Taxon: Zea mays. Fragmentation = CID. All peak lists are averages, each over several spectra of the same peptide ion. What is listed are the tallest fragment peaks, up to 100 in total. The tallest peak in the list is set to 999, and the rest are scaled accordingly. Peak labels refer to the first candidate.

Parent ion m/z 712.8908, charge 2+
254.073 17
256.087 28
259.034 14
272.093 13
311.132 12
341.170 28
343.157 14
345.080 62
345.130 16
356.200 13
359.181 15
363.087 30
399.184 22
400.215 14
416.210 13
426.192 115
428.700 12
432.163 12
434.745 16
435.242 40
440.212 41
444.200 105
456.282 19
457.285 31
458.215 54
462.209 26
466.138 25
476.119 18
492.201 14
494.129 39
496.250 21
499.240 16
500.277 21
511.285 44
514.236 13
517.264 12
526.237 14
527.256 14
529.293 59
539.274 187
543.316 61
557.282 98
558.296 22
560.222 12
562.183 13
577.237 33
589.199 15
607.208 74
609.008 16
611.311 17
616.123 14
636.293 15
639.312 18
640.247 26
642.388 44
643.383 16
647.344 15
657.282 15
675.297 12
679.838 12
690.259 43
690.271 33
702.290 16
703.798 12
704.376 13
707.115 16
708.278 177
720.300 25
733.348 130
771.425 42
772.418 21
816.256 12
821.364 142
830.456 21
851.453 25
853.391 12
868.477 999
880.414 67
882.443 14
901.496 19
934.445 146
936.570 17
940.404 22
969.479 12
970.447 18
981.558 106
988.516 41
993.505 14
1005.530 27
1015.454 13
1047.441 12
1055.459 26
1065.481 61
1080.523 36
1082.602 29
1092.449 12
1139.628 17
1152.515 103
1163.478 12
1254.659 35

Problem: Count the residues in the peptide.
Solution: It has 14 residues.

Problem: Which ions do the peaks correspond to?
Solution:
456.282	y4
543.316	y5 +S
642.388	y6 +V
771.425	y7 +E
868.477	y8 +P
434.745	y8(2+)
981.558	y9 +I
1082.602	y10 +T
1139.628	y11 +G
1254.659	y12 +D
343.157	b4
444.200	b5 +T
557.282	b6 +I
882.443	b9 +PEV
969.479	b10 +S
851.453	y8-NH3
426.192	b5-H2O
539.274	b6-H2O
416.210	a5
529.293	a6
704.376	parent-NH3(2+)
643.383	y6 M+1
772.418	y7 M+1

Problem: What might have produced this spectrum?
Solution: AVDGTIPEVSPALR
ID confidence: 99%
Next best: none

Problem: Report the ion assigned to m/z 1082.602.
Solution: The peak at m/z 1082.602 is assigned to y10, which represents the last 10 residues (TIPEVSPALR), charge 1+.